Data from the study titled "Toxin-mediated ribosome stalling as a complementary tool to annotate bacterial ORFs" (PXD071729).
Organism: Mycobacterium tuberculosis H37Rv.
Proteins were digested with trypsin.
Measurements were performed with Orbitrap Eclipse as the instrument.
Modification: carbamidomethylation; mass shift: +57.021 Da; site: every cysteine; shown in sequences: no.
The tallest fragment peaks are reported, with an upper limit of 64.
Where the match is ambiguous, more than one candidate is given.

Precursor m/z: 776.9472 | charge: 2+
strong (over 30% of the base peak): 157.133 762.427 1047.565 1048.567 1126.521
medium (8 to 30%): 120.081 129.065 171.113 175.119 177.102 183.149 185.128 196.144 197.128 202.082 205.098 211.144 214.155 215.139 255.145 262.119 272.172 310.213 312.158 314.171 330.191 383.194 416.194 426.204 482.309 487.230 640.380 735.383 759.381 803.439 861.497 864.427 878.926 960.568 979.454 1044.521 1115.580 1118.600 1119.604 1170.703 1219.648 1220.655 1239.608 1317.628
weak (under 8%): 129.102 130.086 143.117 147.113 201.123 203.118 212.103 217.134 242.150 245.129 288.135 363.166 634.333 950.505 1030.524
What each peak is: 762.427 y7, 861.497 y8, 197.128 a2, 255.145 y2-NH3, 960.568 y9, 175.119 y1, 272.172 y2, 383.194 b4, 1170.703 y11, 312.158 b3
Likeliest peptide: [Gln->pyro-Glu]-QLSAPLVVPQPPAPR [very likely]
Theoretical neutral mass: 1551.8773 Da
Precursor error: +1.6 ppm
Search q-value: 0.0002
Protein: Mycosin-5 (mycP5, O53945)
Position in protein: 535-549
Measured neutral mass: 1551.880 Da
Likely co-fragmented peptide: GFGATAPFYGTPLPR (2+, m/z 776.40): 205.098 b2, 262.119 b3, 482.309 y4, 640.380 y6, 803.439 y7, 1047.565 y9, 1118.600 y10, 1219.648 y11